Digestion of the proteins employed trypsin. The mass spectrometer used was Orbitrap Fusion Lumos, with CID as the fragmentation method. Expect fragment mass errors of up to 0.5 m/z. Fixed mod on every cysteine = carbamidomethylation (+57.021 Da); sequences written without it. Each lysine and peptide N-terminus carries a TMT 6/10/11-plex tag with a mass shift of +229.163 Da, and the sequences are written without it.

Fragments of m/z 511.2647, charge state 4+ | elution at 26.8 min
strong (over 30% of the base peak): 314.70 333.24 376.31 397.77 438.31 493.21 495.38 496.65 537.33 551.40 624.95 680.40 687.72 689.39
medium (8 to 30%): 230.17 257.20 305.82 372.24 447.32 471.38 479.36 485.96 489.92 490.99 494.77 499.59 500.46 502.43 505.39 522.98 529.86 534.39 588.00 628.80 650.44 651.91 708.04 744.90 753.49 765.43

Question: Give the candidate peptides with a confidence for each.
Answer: AHVQEFGSVDDDHK
Conf.: 99%

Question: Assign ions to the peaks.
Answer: 257.20 (y2++); 314.70 (y3++); 333.24 (b4++); 372.24 (y4++); 376.31 (y1); 397.77 (b5++); 438.31 (b2); 471.38 (b6++); 479.36 (y6++); 495.38 (y2-H2O); 522.98 (y7++); 534.39 (b8-H2O++); 537.33 (b3); 551.40 (y8++); 624.95 (y9++); 650.44 (b10++); 689.39 (y10++); 708.04 (b11++); 753.49 (y11++); 765.43 (b12++)

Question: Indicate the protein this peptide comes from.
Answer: Kinesin light chain 4 (KLC4, Q9NSK0), residues 409 to 422.

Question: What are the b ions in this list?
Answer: b2, b3, b4, b5, b6, b10, b11 and b12.

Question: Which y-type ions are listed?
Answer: y1, y2, y3, y4, y6, y7, y8, y9, y10 and y11.

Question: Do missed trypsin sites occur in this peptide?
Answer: Count: 0.